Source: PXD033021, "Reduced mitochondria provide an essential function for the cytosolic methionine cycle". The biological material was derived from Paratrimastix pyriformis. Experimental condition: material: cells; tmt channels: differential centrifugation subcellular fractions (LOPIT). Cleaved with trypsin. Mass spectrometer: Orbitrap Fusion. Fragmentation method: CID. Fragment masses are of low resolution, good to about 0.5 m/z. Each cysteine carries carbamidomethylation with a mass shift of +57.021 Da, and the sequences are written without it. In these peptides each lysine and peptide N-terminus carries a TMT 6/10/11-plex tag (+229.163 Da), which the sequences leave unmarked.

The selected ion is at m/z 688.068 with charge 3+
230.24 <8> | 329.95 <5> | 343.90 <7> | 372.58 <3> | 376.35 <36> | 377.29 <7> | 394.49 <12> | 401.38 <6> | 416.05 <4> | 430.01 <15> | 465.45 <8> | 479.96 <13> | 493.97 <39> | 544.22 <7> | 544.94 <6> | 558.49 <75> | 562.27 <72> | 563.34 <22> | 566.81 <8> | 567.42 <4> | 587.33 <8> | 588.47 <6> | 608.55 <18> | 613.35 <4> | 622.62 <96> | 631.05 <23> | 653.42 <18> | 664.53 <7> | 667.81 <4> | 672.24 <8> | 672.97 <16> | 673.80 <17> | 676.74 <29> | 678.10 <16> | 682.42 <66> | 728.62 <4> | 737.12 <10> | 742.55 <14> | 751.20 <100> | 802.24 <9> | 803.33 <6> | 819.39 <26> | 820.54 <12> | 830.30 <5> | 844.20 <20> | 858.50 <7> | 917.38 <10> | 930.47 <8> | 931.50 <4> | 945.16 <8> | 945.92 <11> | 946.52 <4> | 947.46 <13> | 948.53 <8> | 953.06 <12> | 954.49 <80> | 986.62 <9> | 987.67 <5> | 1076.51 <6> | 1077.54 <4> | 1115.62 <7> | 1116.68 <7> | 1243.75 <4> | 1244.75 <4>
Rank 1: KVTAQEQQEWK [very high]
Modified residues: only the fixed ones
Calculated monoisotopic mass: 2061.1827 Da
Protein: SNW/SKI-interacting protein A (PAPYR_106, A0ABQ8UUV9)
Measured neutral mass: 2061.182 Da
Order taken from the database: Q8-E9
Peaks accounted for: b(2)++ 343.90, y(1) 376.35, y(1) 13C 377.29, b(3)++ 394.49, b(4)++ 430.01, y(5)-H2O++ 465.45, b(5)++ 493.97, y(2)-H2O 544.22, b(6)++ 558.49, y(2) 562.27, y(2) 13C 563.34, b(1) 587.33, b(7)-H2O++ 613.35, b(7)++ 622.62, p-H2O+++ 682.42, b(9)++ 751.20, y(4)-NH3 802.24, y(4)-NH3 13C 803.33, y(4) 819.39, y(4) 13C 820.54, b(10)++ 844.20, b(4) 858.50, y(5)-NH3 930.47, y(5)-NH3 13C 931.50, y(5) 947.46, y(5) 13C 948.53, b(5) 986.62, b(5) 13C 987.67, y(6) 1076.51, y(6) 13C 1077.54, b(6) 1115.62, b(7) 1243.75, b(7) 13C 1244.75